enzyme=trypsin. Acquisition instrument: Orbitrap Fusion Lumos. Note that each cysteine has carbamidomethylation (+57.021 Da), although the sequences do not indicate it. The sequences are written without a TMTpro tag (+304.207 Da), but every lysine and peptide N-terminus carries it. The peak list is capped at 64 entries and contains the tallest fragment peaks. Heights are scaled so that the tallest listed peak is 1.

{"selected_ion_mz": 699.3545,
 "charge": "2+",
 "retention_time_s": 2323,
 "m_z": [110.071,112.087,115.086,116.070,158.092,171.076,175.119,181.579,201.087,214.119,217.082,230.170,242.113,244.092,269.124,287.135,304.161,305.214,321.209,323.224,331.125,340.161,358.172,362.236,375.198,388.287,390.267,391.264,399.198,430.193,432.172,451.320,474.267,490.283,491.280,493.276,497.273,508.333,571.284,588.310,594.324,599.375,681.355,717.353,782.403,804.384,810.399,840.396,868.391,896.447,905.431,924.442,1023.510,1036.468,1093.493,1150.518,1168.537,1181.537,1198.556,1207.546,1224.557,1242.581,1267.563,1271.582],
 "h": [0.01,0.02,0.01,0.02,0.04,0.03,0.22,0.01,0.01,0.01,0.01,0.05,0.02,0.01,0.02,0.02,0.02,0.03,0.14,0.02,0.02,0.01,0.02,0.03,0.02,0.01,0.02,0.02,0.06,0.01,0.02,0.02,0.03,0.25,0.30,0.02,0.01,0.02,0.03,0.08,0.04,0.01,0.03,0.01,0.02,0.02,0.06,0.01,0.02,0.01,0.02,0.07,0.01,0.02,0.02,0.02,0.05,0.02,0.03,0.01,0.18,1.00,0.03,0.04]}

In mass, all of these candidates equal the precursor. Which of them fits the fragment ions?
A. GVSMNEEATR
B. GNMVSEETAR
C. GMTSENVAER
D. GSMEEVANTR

Candidate C. b and y ions with a match: 3 for A, 3 for B, 16 for C and 3 for D.

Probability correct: 0.99
Peaks accounted for: y1 = 175.119, y2 = 304.161, y3 = 375.198, y4 = 474.267, y5 = 588.310, y6 = 717.353, y7 = 804.384, y8 = 905.431, y9 = 1036.468, b1 = 362.236, b2 = 493.276, b3 = 594.324, b4 = 681.355, b5 = 810.399, b6 = 924.442, b7 = 1023.510, y1-17 = 158.092, y2-17 = 287.135, y3-17 = 358.172, y5-17 = 571.284, a5 = 782.403, a6 = 896.447, internal-SEN = 331.125, internal-SENV = 430.193, internal-TSEN = 432.172, imm(R-17) = 112.087, intact tag = 305.214